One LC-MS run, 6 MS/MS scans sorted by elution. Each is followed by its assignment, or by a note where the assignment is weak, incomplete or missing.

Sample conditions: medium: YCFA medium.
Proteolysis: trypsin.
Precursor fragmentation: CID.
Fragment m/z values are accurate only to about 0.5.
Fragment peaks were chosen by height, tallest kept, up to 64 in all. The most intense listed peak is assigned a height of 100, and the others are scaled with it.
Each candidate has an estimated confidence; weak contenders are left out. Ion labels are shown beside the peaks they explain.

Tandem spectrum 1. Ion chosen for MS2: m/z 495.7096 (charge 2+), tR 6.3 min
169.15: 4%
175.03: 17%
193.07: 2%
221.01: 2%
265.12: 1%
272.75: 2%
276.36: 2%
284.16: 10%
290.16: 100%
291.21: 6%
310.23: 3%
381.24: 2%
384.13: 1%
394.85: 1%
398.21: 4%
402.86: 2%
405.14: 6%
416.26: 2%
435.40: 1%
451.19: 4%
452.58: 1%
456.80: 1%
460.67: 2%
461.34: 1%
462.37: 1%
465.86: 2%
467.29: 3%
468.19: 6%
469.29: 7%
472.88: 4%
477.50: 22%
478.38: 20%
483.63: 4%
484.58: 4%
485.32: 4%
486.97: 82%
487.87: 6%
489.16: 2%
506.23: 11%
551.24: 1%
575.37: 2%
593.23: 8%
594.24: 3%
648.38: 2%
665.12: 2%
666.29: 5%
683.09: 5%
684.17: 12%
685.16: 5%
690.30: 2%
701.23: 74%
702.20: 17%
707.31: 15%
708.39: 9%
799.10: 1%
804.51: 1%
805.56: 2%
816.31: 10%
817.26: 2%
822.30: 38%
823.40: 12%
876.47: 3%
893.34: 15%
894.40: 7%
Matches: unassigned

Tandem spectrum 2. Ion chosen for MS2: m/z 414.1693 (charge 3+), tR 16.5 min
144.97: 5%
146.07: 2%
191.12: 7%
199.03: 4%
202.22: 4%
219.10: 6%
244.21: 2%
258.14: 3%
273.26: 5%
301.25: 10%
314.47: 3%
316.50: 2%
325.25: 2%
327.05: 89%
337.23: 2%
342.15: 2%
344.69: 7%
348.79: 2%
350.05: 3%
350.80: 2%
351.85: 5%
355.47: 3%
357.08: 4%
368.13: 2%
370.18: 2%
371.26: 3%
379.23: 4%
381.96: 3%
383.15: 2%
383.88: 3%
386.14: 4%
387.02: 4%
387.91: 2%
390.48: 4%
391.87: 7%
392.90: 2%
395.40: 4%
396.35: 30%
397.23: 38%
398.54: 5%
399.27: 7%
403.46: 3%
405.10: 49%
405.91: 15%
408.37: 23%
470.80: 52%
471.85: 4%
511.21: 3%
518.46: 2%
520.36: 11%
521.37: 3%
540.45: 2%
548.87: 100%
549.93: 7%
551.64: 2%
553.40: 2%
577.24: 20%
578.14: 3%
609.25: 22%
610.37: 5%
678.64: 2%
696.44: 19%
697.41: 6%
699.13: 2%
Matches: no peptide assigned

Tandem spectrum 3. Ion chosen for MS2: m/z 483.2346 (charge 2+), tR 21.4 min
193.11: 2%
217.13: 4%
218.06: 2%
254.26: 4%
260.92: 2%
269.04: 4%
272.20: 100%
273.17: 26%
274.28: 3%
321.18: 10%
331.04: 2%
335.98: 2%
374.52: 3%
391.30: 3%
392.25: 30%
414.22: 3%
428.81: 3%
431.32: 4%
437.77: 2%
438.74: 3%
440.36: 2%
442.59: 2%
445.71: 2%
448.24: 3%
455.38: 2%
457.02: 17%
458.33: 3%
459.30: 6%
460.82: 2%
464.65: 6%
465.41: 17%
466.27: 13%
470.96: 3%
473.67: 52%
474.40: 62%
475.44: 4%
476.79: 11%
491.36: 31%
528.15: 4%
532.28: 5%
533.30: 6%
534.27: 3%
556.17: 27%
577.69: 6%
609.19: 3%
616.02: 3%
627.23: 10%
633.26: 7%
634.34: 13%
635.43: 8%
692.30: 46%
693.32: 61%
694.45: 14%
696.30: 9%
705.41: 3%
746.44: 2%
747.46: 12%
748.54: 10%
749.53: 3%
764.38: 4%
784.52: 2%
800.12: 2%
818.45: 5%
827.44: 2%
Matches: no confident match

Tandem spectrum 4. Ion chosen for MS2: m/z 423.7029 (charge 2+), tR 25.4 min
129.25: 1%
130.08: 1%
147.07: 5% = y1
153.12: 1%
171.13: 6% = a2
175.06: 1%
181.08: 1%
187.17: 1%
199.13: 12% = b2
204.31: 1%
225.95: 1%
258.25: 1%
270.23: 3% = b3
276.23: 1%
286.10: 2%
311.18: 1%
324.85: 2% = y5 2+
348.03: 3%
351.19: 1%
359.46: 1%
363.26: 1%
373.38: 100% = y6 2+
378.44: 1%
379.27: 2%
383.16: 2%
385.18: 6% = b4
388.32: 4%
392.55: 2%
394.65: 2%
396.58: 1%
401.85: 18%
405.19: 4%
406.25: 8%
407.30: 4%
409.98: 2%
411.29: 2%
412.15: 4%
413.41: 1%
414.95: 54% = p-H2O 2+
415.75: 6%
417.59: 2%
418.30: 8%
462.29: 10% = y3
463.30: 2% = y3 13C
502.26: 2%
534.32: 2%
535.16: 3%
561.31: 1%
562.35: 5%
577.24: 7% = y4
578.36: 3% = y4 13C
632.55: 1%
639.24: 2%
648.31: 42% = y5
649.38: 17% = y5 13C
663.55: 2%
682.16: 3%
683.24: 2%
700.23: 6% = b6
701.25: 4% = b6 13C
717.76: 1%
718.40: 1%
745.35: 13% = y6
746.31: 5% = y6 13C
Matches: {"TPADWEK": "strong"}
PTMs: none
Precursor error: -0.8 ppm
Residues the ladder does not order: W5-E6

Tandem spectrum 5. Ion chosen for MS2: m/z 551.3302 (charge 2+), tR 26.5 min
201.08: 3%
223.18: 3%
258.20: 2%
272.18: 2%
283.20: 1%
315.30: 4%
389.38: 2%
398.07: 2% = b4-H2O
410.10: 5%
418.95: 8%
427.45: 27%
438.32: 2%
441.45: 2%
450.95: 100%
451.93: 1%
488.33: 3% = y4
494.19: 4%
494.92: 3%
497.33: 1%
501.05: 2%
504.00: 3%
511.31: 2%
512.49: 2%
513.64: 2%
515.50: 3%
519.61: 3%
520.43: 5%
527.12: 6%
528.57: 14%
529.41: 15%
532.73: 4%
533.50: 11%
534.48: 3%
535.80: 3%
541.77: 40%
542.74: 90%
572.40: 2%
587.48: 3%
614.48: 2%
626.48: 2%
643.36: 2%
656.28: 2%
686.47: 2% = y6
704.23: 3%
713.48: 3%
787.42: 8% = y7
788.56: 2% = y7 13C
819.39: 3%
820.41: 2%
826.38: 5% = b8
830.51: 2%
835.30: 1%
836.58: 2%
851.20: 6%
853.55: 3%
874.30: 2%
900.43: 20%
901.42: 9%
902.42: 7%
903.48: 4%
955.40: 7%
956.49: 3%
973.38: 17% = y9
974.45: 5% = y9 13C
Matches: {"KADTVVVLEK": "very strong"}
PTMs: none
Precursor error: +1.6 ppm
Residues the ladder does not order: A2-D3, V7-L8, E9-K10

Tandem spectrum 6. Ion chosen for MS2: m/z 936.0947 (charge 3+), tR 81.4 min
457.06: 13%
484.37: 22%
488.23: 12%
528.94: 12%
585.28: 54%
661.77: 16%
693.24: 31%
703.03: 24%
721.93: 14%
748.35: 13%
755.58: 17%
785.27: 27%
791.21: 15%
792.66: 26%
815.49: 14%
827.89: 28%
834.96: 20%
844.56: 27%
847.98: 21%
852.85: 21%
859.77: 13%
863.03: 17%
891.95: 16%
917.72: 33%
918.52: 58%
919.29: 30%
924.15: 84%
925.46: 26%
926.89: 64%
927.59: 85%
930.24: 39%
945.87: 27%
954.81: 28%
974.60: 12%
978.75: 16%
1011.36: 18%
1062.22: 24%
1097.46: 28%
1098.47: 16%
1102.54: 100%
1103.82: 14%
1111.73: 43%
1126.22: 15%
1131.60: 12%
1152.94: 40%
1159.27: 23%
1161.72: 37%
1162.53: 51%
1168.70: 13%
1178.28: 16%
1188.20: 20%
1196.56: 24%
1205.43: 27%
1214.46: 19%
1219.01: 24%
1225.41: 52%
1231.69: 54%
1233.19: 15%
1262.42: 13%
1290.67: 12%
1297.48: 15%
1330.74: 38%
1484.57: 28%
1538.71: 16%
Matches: none found